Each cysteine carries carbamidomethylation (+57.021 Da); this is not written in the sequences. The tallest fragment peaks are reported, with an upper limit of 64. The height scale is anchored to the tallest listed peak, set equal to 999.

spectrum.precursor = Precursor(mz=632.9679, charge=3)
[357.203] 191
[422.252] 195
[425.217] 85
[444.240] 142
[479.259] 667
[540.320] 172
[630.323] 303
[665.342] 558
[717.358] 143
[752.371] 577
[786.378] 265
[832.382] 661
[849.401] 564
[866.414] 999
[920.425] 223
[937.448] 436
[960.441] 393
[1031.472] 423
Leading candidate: KVESWSDQANSWGFQK (confident)
Modified residues: none; Chemical formula: C85H121N23O27; Precursor error: +0.9 ppm; Matched intensity: 87%; Bonds covered: 9 of 15; Measured neutral mass: 1895.882 Da; Order not fixed by the main ion series: K1-S4, G13-K16
Ion assignments: 444.240 (b4), 479.259 (y4), 630.323 (b5), 665.342 (y5), 717.358 (b6), 752.371 (y6), 832.382 (b7), 849.401 (y7-17), 866.414 (y7), 920.425 (y8-17), 937.448 (y8), 960.441 (b8), 1031.472 (b9)

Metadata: The sample analysed here came from Arabidopsis thaliana. Sample details: material: rosette leaf, StrepTactin affinity eluate. The protease here was trypsin. Instrument used: Q Exactive.